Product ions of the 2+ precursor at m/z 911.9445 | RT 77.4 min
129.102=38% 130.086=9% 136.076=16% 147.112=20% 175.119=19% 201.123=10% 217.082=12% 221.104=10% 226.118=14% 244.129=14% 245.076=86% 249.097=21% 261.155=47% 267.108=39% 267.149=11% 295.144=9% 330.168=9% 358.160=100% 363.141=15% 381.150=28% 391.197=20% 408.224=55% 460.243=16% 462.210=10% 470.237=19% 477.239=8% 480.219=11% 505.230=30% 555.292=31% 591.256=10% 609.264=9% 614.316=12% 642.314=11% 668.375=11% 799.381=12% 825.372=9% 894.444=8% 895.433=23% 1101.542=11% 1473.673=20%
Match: EHNVELPIMYHPTDK
Certainty: secure
Monoisotopic mass: 1821.8720 Da | Backbone bonds with an ion: 7 of 14 | Protein match: Glutathione S-transferase 3, mitochondrial (A0A5K4FCX1) | Species: Schistosoma mansoni | Measured neutral mass: 1821.874 Da
Fragment assignments: [(147.112, "y1 +K"), (460.243, "y4 +PTD"), (1101.542, "y9"), (267.108, "b2 +EH"), (381.150, "b3 +N"), (480.219, "b4 +V"), (609.264, "b5 +E"), (129.102, "y1-H2O"), (130.086, "y1-NH3"), (244.129, "y2-H2O"), (249.097, "b2-H2O"), (363.141, "b3-H2O"), (462.210, "b4-H2O"), (591.256, "b5-H2O"), (136.076, "imm Y")]

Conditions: This sample is of Schistosoma mansoni origin. Sample details: material: male posterior third (back end); time: adult, 45 days after mouse infection; sex: male. The peptides result from digestion with trypsin.